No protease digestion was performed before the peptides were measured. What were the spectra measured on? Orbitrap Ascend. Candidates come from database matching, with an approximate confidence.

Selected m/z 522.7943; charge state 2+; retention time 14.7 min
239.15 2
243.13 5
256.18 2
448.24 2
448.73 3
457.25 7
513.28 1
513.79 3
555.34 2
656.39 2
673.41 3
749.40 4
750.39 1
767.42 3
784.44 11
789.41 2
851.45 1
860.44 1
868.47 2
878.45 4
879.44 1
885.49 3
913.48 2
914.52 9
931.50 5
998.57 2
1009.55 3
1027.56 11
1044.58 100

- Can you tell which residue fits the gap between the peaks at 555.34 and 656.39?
  The gap comes to 101.05. The residue that fits is threonine (T), residue mass 101.05.

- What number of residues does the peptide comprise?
  9 amino acid residues.

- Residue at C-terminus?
  Leucine or isoleucine, L/I.

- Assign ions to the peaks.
  789.41 is y7 | 256.18 is b2 +VR | 555.34 is b5 +KGN | 656.39 is b6 +T | 784.44 is b7 +Q | 913.48 is b8 +E | 457.25 is b8++ | 243.13 is y2-H2O | 239.15 is b2-NH3 | 767.42 is b7-NH3 | 448.24 is b8-H2O++ | 448.73 is b8-NH3++ | 885.49 is a8 | 513.79 is p-H2O++ | 1044.58 is p

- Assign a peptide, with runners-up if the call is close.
  VRKGNTQEL
Assignment confidence: confident, 99%